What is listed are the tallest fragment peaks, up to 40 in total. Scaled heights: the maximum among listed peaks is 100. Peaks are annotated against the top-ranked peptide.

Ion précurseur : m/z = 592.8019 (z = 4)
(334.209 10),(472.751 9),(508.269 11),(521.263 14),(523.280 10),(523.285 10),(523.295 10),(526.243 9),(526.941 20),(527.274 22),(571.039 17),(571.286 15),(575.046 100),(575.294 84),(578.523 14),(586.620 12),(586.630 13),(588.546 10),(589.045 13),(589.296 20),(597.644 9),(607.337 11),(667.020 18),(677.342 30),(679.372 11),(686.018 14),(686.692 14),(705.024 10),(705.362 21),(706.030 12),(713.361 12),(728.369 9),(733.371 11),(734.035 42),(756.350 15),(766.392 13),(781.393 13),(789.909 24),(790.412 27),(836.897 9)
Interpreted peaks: 472.751 b10++, 508.269 b11++, 521.263 y14+++, 575.046 y22++++, 575.294 y22++++ M+1, 588.546 precursor-NH3++++, 589.296 y5-NH3, 607.337 b13++, 667.020 y18+++, 677.342 y6, 679.372 b8, 686.018 y19+++, 705.024 y20+++, 705.362 y20+++ M+1, 734.035 y21+++, 766.392 y22+++, 781.393 y14++, 790.412 b9-NH3, 836.897 y15-NH3++
Potential peptides:
1. APSGGPLVQHAVVAMFEAHHQGK: 99%
Mods: none
Elemental formula: C105H162N32O29S
Monoisotopic mass: 2367.1906 Da
Precursor mass error: -5.1 ppm
Backbone bonds with an ion: 11 of 22
Residues the ladder does not order: P6-V8, A14-E17, A18-K23

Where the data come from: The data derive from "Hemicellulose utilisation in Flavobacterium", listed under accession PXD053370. organism=Flavobacterium sp. F52. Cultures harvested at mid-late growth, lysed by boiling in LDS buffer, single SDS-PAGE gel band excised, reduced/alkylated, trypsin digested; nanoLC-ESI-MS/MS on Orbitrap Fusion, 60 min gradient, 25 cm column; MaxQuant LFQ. Sample conditions: strain: DSM2064 (UW101); material: whole cells; medium: minimal A medium with glucose. The proteins underwent trypsin digestion. Acquisition instrument: Orbitrap Fusion.